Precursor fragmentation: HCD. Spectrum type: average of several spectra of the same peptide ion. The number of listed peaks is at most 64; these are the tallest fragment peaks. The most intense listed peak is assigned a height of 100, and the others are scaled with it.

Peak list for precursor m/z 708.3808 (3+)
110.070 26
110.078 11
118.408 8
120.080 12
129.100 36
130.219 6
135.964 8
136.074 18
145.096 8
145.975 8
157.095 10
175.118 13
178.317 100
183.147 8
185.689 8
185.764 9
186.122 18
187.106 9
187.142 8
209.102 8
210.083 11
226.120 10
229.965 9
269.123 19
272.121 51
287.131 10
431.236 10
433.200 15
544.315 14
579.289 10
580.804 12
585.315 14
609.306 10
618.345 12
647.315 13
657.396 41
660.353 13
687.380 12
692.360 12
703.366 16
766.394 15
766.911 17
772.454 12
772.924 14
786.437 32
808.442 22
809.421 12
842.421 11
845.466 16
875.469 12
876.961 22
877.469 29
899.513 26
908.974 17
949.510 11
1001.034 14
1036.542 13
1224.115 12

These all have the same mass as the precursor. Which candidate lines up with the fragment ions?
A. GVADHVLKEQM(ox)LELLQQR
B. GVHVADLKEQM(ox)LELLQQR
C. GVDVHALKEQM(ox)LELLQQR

GVDVHALKEQM(ox)LELLQQR, candidate C.

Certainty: secure, 99%
Peak assignments: Imm-H 110.070 | a2 129.100 | b2 157.095 | y1 175.118 | b3 272.121 | y3 431.236 | y4 544.315 | b6 579.289 | y5 657.396 | b12-H2O^2 660.353 | b7 692.360 | y12^2 772.924 | y6 786.437 | y13^2 808.442 | y14^2 876.961 | y14^2 M+1 877.469 | y7 899.513 | b9 949.510